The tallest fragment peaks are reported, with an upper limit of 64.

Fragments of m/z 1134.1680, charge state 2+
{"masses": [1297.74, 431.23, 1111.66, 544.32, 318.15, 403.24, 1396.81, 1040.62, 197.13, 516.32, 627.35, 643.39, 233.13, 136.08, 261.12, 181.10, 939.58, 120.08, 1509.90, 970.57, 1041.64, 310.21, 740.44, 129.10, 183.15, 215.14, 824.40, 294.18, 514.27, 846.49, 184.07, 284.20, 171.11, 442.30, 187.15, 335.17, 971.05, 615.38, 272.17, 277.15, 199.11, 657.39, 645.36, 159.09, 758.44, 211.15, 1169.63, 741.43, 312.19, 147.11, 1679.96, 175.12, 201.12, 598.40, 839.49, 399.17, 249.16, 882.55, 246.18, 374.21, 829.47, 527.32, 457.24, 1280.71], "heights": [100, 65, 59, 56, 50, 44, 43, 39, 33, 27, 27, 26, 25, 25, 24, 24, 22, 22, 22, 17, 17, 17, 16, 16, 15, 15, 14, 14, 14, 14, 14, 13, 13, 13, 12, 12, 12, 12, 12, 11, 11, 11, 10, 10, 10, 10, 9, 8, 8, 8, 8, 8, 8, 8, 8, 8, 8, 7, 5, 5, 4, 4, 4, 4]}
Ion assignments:
| m/z | ion |
|---|---|
| 129.10 | y1-H2O |
| 136.08 | immonium Y |
| 147.11 | y1 |
| 159.09 | immonium W |
| 171.11 | int. GL |
| 183.15 | int. LP-CO |
| 187.15 | a2 |
| 197.13 | b2-H2O |
| 211.15 | int. LP |
| 215.14 | b2 |
| 233.13 | int. PY-CO |
| 246.18 | y2 |
| 261.12 | int. PY |
| 284.20 | int. GLL |
| 294.18 | int. TLP-H2O |
| 310.21 | b3-H2O |
| 312.19 | int. TLP |
| 318.15 | int. PYG |
| 374.21 | int. LPY |
| 431.23 | int. LPYG |
| 442.30 | y4 |
| 544.32 | int. PYGLL |
| 598.40 | y5 |
| 627.35 | b6-H2O |
| 643.39 | int. PYGLLV |
| 645.36 | b6 |
| 740.44 | b7-H2O |
| 758.44 | b7 |
| 882.55 | y8 |
| 939.58 | y9 |
| 970.57 | y18^2+ |
| 1040.62 | y10 |
| 1111.66 | y11 |
| 1280.71 | y12-NH3 |
| 1297.74 | y12 |
| 1396.81 | y13 |
| 1509.90 | y14 |
Leading candidate: ITLPYGLLVWATGNAVRPVVK
Confidence in the match: 99%
Modifications: none; Mass error: +0.6 ppm; Share of listed intensity explained: 71%; Backbone bonds with an ion: 14 of 20; Protein match: NADH:ubiquinone reductase (non-electrogenic) (nde-2, Q7S2Y9); Position in protein: 376-396; Observed mass: 2266.321 Da; Order taken from the database: I1-T2, P4-G6, N14-V16, P18-V19

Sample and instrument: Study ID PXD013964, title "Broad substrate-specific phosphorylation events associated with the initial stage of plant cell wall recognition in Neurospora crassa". The sample analysed here came from Neurospora crassa. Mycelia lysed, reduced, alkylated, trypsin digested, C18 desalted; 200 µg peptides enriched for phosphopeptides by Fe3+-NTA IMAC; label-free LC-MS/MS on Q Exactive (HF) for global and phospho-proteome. The sample: strain: FGSC 2489; genotype: wild type; medium: Vogel's salts, pre-grown on 2% sucrose; treatment: D-xylose; dose: 2 mM; time: 2 minute. Proteolysis: trypsin.